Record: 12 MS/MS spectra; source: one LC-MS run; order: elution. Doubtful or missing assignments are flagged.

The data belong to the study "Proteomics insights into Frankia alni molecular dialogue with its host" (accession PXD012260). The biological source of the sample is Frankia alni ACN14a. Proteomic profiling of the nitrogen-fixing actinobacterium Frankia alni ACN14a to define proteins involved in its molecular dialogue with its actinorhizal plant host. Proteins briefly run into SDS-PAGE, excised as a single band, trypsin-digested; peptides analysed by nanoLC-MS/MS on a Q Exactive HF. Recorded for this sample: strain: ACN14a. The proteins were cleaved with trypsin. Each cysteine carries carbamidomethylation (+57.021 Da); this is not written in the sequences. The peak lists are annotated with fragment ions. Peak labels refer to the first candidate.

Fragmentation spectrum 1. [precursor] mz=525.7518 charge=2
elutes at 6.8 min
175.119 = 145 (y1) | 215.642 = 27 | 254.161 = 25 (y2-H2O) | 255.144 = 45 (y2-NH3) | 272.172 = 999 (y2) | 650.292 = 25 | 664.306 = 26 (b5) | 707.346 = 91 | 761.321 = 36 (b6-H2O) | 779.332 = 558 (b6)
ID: EQYSRDPR - fairly confident, 90%

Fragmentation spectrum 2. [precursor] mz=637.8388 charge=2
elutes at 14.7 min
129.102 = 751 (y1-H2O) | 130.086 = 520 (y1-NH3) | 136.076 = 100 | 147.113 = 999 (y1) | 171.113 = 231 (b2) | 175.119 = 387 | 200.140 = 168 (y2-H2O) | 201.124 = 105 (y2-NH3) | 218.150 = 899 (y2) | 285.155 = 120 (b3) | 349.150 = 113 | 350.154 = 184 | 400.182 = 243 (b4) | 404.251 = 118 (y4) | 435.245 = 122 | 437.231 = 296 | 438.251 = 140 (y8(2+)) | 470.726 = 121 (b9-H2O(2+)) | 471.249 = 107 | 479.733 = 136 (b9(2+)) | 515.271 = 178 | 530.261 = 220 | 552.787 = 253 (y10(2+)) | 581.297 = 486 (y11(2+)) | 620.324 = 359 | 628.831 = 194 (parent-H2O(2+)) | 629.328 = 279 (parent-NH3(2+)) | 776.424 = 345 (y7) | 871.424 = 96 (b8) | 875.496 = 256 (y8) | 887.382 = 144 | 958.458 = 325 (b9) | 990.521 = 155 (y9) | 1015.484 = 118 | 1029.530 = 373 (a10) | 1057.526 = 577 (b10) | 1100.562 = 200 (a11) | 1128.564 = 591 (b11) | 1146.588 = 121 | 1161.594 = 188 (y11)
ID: LGNDVSRESVAK - confident, 99%

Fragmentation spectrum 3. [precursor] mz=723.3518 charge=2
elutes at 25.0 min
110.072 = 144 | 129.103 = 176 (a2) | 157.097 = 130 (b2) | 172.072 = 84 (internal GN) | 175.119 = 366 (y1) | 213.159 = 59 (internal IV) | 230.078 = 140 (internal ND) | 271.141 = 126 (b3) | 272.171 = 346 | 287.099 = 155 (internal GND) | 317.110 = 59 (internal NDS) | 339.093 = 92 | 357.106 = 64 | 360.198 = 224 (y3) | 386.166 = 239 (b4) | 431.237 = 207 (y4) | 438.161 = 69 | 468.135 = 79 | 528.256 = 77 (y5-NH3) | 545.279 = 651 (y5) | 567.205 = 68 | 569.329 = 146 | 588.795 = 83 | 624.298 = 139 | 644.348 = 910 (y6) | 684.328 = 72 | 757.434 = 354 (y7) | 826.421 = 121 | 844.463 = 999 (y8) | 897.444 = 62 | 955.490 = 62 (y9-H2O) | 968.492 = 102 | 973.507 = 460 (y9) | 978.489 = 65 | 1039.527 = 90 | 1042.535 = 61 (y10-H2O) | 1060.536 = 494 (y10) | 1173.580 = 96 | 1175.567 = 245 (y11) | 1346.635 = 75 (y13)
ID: VGNDSESIVNAGQR - confident, 99%

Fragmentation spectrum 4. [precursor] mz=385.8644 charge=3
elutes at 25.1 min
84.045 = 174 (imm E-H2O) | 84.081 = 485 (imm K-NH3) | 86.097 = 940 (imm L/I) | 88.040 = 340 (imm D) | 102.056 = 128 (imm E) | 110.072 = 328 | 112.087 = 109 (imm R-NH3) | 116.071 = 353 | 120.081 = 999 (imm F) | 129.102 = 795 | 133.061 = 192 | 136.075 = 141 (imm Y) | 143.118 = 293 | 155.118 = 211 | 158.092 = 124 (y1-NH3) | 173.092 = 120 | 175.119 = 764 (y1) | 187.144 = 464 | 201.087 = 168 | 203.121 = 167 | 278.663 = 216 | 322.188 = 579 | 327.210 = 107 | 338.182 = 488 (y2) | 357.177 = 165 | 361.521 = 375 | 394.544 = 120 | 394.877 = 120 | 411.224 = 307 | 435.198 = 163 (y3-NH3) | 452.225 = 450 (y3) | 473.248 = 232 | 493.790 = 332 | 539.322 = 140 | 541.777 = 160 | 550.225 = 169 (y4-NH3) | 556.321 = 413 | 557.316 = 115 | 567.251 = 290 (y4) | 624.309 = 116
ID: LKAEFDNYR - confident, 98%

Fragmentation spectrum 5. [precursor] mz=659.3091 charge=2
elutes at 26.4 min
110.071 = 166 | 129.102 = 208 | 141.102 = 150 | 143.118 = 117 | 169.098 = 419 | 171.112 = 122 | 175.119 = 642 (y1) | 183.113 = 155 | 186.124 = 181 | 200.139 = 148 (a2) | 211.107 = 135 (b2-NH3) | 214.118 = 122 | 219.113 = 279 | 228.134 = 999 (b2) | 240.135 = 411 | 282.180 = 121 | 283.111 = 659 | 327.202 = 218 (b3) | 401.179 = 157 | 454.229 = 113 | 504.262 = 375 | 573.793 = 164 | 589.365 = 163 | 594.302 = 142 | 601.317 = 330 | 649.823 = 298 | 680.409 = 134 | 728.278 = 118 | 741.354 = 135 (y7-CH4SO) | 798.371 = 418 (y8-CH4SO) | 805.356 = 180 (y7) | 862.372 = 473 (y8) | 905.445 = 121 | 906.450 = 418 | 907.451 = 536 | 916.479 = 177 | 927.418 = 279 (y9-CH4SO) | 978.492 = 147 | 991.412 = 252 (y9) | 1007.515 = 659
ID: LNVEGPDEAAM(+15.99)R - fairly confident, 90%

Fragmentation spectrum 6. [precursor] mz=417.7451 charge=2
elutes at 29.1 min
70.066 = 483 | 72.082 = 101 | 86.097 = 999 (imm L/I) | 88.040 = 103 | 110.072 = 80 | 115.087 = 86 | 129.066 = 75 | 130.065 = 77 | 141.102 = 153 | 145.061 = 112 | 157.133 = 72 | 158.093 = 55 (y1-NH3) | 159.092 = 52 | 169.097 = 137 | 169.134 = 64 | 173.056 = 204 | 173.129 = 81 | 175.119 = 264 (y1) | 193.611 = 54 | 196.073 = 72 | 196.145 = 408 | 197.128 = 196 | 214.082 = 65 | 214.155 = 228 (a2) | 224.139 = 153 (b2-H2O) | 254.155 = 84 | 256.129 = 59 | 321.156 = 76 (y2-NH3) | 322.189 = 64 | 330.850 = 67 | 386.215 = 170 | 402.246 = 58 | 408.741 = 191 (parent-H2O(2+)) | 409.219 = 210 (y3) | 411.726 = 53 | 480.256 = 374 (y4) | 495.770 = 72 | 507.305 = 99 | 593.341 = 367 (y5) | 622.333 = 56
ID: QILAAYR - confident, 99%

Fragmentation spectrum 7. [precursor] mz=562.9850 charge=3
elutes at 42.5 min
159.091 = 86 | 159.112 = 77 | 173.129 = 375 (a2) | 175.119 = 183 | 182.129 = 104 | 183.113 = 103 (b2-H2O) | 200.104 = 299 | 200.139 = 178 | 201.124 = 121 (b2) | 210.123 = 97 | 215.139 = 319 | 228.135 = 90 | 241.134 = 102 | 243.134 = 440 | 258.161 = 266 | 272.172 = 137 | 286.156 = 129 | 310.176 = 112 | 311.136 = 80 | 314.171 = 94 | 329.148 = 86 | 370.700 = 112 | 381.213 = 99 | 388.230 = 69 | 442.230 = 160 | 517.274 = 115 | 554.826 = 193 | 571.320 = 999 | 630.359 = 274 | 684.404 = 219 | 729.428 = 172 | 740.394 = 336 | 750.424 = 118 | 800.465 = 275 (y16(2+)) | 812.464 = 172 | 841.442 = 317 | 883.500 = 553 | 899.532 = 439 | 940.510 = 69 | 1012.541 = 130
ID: SIAQVATAVAKGDLSQK - tentative, 50%; or NIAQVTTAVARGDLTR selected as M+1 - doubtful, 10%
Looks chimeric with: IEAQIPGLER, charge 2, m/z 563.32; its peaks: y1 175.119, b2 243.134, b3 314.171, b4 442.230, y5 571.320, y6 684.404, y7 812.464, y8 883.500, y9 1012.541

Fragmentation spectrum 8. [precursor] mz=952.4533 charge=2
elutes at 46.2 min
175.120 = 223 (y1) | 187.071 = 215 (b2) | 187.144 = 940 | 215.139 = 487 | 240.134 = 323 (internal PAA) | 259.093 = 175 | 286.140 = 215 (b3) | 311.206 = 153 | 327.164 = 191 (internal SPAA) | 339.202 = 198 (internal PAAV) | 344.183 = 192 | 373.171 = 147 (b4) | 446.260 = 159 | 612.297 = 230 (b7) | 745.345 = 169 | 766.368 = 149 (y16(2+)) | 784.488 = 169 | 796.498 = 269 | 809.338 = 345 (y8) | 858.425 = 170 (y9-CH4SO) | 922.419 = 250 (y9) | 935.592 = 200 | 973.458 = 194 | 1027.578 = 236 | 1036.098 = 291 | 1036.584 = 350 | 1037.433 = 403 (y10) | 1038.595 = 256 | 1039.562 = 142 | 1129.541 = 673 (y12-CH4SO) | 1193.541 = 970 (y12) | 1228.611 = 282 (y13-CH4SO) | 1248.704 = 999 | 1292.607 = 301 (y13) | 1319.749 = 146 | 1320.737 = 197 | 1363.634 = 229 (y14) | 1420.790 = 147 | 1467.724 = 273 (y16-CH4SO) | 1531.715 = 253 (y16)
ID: DAVSPAAVGVDIGCGM(+15.99)AAAR - confident, 99%

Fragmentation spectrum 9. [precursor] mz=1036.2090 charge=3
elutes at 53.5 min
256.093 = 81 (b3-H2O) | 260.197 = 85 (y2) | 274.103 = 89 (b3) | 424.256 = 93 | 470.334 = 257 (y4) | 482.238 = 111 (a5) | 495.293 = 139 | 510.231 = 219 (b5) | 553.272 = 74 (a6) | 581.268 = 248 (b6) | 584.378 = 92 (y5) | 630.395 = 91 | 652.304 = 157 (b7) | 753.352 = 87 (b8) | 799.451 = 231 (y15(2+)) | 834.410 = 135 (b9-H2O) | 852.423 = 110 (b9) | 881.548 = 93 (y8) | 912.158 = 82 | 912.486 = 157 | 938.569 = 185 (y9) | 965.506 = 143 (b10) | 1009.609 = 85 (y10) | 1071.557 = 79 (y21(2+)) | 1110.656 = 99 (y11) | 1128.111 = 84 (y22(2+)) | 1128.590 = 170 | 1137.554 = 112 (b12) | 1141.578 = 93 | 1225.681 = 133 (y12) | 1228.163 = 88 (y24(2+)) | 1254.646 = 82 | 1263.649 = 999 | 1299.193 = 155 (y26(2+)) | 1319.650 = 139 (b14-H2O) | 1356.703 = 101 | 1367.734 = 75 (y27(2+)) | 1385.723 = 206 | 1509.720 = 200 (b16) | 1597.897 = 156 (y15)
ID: GSEVHAATVIGDTVGDPFKDTAGPSINPLLK - confident, 99%

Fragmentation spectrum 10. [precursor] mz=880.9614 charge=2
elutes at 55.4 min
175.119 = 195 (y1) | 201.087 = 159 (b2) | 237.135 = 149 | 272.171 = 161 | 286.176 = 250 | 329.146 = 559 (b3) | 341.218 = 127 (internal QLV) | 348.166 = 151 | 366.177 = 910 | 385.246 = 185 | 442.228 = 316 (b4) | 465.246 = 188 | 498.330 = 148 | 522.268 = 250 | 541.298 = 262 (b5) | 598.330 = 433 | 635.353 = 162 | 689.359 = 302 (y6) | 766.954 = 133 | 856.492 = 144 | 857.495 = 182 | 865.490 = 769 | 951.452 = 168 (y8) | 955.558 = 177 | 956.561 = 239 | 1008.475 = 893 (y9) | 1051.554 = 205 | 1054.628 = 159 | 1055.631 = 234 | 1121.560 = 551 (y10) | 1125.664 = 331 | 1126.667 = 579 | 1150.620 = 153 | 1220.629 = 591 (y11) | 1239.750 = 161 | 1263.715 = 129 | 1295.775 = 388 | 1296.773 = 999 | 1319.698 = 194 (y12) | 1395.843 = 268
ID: AEQLVVLGFDSVEQAR - confident, 99%
Looks chimeric with: IDHVGIAVVSLAEAIPR, charge 2, m/z 880.51; its peaks: y2 272.171, b3 366.177, b4 465.246, b5 522.268, b6 635.353, y8 856.492, y9 955.558, y10 1054.628, y11 1125.664, y13 1295.775

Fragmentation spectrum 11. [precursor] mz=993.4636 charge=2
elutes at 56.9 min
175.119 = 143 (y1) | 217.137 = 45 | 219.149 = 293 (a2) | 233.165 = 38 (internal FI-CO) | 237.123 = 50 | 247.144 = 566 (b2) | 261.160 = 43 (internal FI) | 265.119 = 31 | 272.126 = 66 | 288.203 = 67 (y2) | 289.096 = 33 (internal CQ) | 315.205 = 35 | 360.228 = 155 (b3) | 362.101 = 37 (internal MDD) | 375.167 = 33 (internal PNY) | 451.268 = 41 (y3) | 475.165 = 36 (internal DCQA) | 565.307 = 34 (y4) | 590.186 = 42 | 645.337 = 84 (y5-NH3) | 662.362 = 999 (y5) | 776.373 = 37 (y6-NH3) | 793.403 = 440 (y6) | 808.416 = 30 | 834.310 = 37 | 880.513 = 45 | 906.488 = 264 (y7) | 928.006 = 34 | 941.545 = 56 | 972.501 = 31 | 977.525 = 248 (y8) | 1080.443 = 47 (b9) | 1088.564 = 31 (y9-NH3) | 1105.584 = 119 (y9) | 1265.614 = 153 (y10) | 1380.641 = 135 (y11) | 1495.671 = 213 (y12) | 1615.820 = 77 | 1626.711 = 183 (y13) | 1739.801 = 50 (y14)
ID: VFIMDDCQALMPNYLR - confident, 99%

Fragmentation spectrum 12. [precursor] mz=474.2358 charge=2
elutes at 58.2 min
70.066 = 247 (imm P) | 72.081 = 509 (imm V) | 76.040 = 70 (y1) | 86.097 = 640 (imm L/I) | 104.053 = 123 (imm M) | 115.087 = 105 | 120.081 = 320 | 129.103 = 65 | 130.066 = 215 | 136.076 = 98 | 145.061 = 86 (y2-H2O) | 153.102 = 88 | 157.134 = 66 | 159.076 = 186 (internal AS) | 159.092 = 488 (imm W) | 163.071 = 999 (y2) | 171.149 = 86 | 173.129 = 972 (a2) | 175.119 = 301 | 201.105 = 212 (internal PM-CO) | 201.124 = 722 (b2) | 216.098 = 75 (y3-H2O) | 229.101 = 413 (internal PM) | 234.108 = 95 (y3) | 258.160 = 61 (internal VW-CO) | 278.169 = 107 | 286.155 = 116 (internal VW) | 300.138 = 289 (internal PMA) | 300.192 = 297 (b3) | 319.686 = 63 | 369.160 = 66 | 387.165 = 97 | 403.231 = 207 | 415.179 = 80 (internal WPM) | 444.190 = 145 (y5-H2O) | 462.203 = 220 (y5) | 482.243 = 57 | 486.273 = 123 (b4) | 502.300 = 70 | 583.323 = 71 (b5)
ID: SLVWPMASG - confident, 99%